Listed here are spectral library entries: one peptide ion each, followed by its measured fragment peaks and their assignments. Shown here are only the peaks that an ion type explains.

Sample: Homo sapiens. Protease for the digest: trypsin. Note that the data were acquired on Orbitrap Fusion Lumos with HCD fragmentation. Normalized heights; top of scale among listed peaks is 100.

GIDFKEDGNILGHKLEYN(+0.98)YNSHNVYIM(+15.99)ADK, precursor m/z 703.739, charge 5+
> 143.118[100] = a2
> 129.103[40] = y1-H2O
> 110.072[24] = immonium H
> 171.113[16] = b2
> 136.076[14] = immonium Y
> 976.438[11] = b9
> 195.088[11] = int. GH
> 147.113[8] = y1
> 756.362[8] = y6
> 286.140[7] = b3
> 969.472[6] = y8
> 809.392[6] = y20+++
> 120.081[6] = immonium F
> 130.087[5] = y1-NH3
> 262.140[5] = y2
> 436.270[4] = int. LGHK
> 480.218[4] = y4
> 1089.524[4] = b10
> 333.178[4] = y3
> 735.842[4] = y12++
> 416.216[3] = y4-CH4SO
> 855.427[3] = y7
> 862.400[3] = b8
> 215.140[3] = int. LE-CO
> 276.172[3] = int. FK
> 167.093[3] = y3++
> 266.162[3] = int. HK
> 593.302[3] = y5
> 323.183[3] = int. GHK
> 308.173[2] = int. LGH
> 520.241[2] = int. DFKE
> 793.357[2] = y13++
> 405.215[2] = int. FKE
> 905.472[2] = y8-CH4SO
> 229.119[2] = int. ID
> 771.702[2] = y19+++
> 243.135[1] = int. LE
> 553.768[1] = y9++
> 995.948[1] = y16++
How sure: highly likely
Other contenders: GIDFKEDGNILGHKLEYNYN(+0.98)SHNVYIM(+15.99)ADK (less likely)